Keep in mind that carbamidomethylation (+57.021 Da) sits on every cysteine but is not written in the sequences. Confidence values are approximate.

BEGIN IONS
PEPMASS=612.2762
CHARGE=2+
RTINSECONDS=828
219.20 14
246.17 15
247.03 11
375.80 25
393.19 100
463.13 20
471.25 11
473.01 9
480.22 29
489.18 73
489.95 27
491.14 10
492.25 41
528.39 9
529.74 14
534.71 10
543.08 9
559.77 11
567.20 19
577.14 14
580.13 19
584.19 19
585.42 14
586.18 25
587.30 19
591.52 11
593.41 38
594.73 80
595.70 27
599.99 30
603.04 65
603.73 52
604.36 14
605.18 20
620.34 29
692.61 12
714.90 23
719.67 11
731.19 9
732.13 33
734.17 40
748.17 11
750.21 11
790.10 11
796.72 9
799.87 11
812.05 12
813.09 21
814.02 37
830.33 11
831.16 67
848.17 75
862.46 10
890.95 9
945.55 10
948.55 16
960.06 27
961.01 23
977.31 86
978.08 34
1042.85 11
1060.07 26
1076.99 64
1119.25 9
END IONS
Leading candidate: DMENNQVM[Oxidation]VK (confidence 0.99)
Elemental formula: C48H82N14O19S2 | Cleavages seen: 7 of 9 | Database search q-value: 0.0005 | Protein: Proline--tRNA ligase (proS, A0A2T5I971) | Protein positions: 348-357 | Species: Trichococcus patagoniensis | Measured neutral mass: 1222.538 Da | Order taken from the database: D1-M2, V9-K10
Interpreted peaks: 246.17 [y2] | 375.80 [b3] | 393.19 [y3] | 473.01 [b4-NH3] | 489.18 [y8++] | 492.25 [y4] | 603.04 [parent-H2O++] | 620.34 [y5] | 732.13 [b6] | 734.17 [y6] | 813.09 [b7-H2O] | 831.16 [b7] | 848.17 [y7] | 977.31 [y8]

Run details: In terms of species, the sample is from Trichococcus patagoniensis. Experimental condition: strain: DSM 18806T; material: cells; treatment: growth at 0 °C; extract: French press lysate, in-gel tryptic digest; fraction: gel slice c. For digestion, trypsin was used. Acquired on LTQ Orbitrap with CID. Fragment m/z values are accurate only to about 0.5.